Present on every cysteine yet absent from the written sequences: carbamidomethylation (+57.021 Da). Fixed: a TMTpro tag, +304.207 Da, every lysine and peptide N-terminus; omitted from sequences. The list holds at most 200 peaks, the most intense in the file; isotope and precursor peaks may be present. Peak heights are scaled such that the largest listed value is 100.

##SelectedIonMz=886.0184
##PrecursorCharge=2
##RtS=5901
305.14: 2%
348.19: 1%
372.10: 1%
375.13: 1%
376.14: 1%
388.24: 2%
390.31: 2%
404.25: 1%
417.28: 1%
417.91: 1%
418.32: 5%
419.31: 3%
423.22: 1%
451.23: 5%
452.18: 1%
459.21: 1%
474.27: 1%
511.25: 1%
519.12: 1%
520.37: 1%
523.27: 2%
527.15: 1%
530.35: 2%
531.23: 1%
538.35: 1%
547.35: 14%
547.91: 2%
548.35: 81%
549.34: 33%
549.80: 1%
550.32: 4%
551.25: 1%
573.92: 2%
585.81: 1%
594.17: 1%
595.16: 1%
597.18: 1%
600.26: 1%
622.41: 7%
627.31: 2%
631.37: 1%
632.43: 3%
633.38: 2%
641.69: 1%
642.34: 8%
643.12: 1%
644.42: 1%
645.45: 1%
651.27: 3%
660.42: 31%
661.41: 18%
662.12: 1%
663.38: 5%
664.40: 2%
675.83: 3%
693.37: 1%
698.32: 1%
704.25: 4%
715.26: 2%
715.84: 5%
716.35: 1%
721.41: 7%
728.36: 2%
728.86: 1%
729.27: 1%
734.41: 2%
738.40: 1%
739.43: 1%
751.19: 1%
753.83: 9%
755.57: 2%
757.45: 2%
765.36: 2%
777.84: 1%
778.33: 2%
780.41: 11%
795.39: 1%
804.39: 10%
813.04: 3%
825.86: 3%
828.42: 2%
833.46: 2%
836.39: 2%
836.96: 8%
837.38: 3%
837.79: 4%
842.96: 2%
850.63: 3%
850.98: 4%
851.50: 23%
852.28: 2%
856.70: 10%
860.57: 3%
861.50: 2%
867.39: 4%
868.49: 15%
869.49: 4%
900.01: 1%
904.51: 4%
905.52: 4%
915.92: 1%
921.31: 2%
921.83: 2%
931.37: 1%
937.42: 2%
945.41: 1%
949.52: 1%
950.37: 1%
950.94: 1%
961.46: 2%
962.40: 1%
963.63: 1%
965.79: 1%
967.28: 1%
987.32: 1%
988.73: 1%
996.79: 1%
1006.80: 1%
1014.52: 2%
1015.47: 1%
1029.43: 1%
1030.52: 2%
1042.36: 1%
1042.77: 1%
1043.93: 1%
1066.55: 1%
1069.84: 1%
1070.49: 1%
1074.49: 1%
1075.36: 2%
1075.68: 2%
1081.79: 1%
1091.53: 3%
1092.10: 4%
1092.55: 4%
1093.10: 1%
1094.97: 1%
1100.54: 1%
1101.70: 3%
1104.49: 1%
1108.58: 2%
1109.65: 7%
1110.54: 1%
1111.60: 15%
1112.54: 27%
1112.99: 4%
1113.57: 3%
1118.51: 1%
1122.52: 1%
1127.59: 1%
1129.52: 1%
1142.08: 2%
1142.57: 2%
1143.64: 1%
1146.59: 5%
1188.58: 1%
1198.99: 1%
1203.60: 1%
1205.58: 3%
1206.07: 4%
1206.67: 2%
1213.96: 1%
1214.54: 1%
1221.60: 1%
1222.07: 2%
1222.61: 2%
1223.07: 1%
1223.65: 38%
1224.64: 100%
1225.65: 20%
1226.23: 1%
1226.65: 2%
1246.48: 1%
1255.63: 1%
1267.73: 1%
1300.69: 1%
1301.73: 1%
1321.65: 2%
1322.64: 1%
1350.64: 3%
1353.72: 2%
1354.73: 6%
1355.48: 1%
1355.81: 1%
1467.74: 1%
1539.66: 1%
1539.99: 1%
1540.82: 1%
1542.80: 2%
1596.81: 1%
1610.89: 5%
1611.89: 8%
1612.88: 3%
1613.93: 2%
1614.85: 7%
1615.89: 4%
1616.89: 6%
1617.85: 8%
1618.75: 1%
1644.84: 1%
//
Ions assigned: 451.23 y1, 548.35 y2, 663.38 y3, 867.39 y5, 1111.60 y7, 1224.64 y8, 418.32 b1, 547.35 b2, 660.42 b3, 757.45 b4, 904.51 b5, 1223.65 b8, 642.34 b3-H2O, 1205.58 b8-H2O, 390.31 a1, 632.43 a3, 452.18 y1 13C, 549.34 y2 13C, 661.41 b3 13C, 664.40 y3 13C, 1225.65 y8 13C
Top hit: LELPFGFDPK
Chance of being right: 0.99
Other contenders: none in contention
Modified residues: only the fixed ones
Formula: C73[13C]14H133N13[15N]4O21
Theoretical neutral mass: 1770.0213 Da
Precursor mass error: +0.5 ppm
Explained intensity: 47%
Bond coverage: 8 of 9
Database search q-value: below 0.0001
Protein's organism: Streptomyces formicae
Precursor neutral mass: 1770.022 Da
Order not shown by the fragments: G6-F7

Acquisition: The sample is from Streptomyces formicae. Experimental condition: material: whole-cell biomass; medium: SFM agar; time: 5 days growth. Cleavage enzyme: trypsin. MS instrument: Orbitrap Eclipse | fragmentation: CID. The fragment scans are low resolution (about ±0.5 m/z).